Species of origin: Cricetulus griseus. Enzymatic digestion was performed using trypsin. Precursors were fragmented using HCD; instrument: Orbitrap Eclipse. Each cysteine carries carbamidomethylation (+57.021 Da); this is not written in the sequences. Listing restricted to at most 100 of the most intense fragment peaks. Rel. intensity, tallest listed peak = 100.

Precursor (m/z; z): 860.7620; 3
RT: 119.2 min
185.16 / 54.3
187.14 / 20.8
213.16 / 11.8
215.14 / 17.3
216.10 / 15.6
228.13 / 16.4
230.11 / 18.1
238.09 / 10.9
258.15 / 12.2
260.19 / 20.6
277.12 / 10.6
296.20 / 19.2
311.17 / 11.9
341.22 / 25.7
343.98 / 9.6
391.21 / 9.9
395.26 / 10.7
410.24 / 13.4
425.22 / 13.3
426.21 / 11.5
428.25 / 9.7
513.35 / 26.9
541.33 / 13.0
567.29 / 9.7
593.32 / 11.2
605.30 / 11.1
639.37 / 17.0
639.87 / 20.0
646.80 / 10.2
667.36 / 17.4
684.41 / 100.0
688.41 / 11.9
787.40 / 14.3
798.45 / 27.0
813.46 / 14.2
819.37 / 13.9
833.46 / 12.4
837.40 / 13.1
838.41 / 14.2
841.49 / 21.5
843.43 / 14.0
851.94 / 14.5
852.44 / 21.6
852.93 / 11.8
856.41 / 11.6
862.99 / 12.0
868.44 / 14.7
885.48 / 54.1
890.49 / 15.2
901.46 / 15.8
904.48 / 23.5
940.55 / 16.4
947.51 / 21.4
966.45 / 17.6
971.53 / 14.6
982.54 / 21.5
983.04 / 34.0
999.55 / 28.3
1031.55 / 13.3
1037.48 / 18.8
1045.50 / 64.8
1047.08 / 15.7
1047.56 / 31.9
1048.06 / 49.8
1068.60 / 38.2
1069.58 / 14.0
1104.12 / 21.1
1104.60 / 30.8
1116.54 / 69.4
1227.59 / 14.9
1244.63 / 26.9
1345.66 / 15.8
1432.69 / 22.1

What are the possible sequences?
LVQSLFESIMSTQACSNPNNVLK (0.99)

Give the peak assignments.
{"185.16": "a2", "213.16": "b2", "216.10": "QS internal", "228.13": "VQ internal", "230.11": "TQ internal", "260.19": "y2", "277.12": "FE internal", "341.22": "b3", "391.21": "y7-NH3(2+)", "410.24": "b4-H2O", "428.25": "b4", "541.33": "b5", "684.41": "y6", "688.41": "b6", "798.45": "y7", "868.44": "y8-NH3", "885.48": "y8", "904.48": "b8", "999.55": "b9-H2O", "1045.50": "y9", "1116.54": "y10", "1227.59": "y11-NH3", "1244.63": "y11", "1345.66": "y12", "1432.69": "y13"}

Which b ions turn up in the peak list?
b2, b3, b4, b5, b6 and b8.

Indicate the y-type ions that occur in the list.
y2, y6, y7, y8, y9, y10, y11, y12 and y13.